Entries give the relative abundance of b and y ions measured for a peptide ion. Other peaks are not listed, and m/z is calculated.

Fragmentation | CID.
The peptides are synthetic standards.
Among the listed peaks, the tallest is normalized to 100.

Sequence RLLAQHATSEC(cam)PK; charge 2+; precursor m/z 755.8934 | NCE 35
244.166	31	y2
270.192	1	b2
360.219	5	b6++
361.163	1	y6++
383.277	11	b3
395.738	6	b7++
404.196	35	y3
446.262	9	b8++
454.314	15	b4
465.211	1	y8++
489.778	8	b9++
529.240	3	y9++
533.239	5	y4
554.299	17	b10++
582.372	38	b5
620.271	65	y5
621.301	12	y11++
634.314	76	b11++
682.841	14	b12++
719.431	59	b6
721.319	33	y6
790.468	40	b7
792.356	32	y7
891.516	31	b8
929.415	22	y8
978.548	9	b9
1057.473	5	y9
1107.591	100	b10
1128.510	6	y10
1241.594	6	y11
1267.621	70	b11
1354.678	4	y12
1364.674	1	b12

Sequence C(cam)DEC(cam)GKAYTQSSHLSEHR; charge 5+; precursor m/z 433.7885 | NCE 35
156.593	3	y2++
175.119	4	y1
221.114	1	y3++
260.137	3	y6+++
276.065	5	b2
289.147	2	y7+++
312.178	16	y2
318.158	8	y8+++
321.172	5	y5++
360.844	3	y9+++
375.631	3	b6++
389.701	32	y6++
394.527	6	y10+++
405.107	12	b3
411.149	11	b7++
441.220	4	y3
448.881	4	y11+++
476.733	100	y8++
492.681	8	b8++
508.866	2	b13+++
515.259	5	y13+++
528.253	30	y4
534.266	25	y14+++
540.763	21	y9++
543.205	20	b9++
546.561	2	b14+++
565.138	9	b4
575.572	2	b15+++
587.609	9	y15+++
591.286	9	y10++
607.234	5	b10++
622.160	3	b5
630.623	1	y16+++
641.337	13	y5
668.966	1	y17+++
672.818	1	y11++
694.266	1	b12++
708.337	1	y12++
750.255	1	b6
772.384	1	y13++
778.395	1	y6
821.292	3	b7
865.427	1	y7
945.432	1	y16++
952.460	1	y8
984.355	2	b8
1085.403	1	b9

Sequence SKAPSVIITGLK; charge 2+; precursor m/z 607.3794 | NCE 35
216.134	19	b2
260.197	1	y2
285.666	1	b6++
287.171	17	b3
317.218	1	y3
322.721	1	y6++
342.208	1	b7++
372.255	1	y7++
384.224	1	b4
398.750	1	b8++
418.266	2	y4
449.274	1	b9++
464.297	6	y9++
471.256	1	b5
477.785	1	b10++
499.816	5	y10++
531.350	3	y5
534.327	1	b11++
563.863	3	y11++
570.325	2	b6
644.434	5	y6
683.409	1	b7
743.503	2	y7
796.493	1	b8
830.535	3	y8
897.540	1	b9
927.587	100	y9
954.562	1	b10
998.624	58	y10
1067.646	2	b11
1126.719	1	y11